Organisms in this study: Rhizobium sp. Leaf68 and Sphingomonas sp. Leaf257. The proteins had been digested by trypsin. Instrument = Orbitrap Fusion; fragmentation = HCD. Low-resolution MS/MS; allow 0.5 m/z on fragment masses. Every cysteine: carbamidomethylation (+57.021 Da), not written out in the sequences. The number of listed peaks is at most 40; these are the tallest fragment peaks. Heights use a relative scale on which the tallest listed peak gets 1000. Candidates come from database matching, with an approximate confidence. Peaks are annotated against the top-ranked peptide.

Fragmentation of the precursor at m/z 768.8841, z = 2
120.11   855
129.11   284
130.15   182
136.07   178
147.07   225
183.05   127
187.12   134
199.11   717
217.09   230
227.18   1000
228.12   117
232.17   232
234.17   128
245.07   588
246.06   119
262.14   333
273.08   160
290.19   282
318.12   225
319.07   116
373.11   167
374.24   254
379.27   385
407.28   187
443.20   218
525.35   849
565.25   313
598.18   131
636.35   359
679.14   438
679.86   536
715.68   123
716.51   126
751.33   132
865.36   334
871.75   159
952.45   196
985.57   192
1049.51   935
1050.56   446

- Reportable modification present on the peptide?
  Modifications to report: none.

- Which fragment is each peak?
  m/z 232.17: y2
m/z 379.27: y3
m/z 565.25: y4
m/z 636.35: y5
m/z 751.33: y6
m/z 865.36: y7
m/z 952.45: y8
m/z 1049.51: y9
m/z 525.35: y9++
m/z 227.18: b2
m/z 374.24: b3
m/z 199.11: a2
m/z 120.11: immonium F
m/z 1050.56: y9 M+1

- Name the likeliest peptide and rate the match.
  LLFNPSNDAWFGR, 0.99

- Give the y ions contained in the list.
  y2, y3, y4, y5, y6, y7, y8 and y9.

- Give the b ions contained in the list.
  b2 and b3.

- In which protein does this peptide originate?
  Apolipoprotein N-acyltransferase (lnt, A0ABX1UK58, Sphingomonas sanguinis), residues 413 to 425.